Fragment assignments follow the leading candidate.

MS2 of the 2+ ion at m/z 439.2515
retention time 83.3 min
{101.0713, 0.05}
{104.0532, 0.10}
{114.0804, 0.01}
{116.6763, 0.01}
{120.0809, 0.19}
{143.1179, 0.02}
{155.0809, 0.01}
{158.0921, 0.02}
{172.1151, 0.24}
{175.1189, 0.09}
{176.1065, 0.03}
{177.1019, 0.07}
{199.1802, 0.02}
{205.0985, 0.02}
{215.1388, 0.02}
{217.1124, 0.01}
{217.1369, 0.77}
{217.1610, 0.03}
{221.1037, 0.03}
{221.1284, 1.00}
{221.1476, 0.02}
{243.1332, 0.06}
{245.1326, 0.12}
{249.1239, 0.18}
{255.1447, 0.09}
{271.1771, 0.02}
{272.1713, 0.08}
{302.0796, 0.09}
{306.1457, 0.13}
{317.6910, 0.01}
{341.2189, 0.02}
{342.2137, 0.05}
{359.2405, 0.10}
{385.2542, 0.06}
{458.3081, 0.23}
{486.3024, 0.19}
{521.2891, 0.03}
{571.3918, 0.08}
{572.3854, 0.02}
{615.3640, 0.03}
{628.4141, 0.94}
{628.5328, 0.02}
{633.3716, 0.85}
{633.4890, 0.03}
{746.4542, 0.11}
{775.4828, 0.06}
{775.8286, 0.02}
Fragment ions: 175.1189 -> y1 +R | 272.1713 -> y2 +P | 385.2542 -> y3 +I | 486.3024 -> y4 +T | 633.3716 -> y5 +F | 746.4542 -> y6 +I | 245.1326 -> b2 +MI | 158.0921 -> y1-NH3 | 255.1447 -> y2-NH3 | 615.3640 -> y5-H2O | 217.1369 -> a2 | 215.1388 -> int TI | 221.1284 -> int FT-CO | 249.1239 -> int FT | 104.0532 -> Imm-M | 120.0809 -> Imm-F
Matches:
#1 MIFTIPR: 0.99
Modified residues: none; Molecular formula: C41H68N10O9S; Calculated mass: 876.4891 Da; Mass error: -0.8 ppm; Share of listed intensity explained: 61%; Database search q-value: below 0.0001; Protein: Alpha-glycerophosphate oxidase (BSQ49_00485, A0A3Q8CJF4); Protein positions: 290-296; Observed mass: 876.488 Da; Order not shown by the fragments: none

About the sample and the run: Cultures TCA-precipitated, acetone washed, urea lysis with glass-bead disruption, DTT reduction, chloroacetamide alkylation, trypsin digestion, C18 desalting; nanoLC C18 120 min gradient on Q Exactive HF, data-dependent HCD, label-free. Sample details: organism: Liquorilactobacillus hordei; strain: TMW 1.1822; material: whole culture cells; treatment: none (single culture); time: 10 hour; medium: water kefir medium. Digestion: trypsin. The measurements used Q Exactive HF as the mass spectrometer and HCD for fragmentation.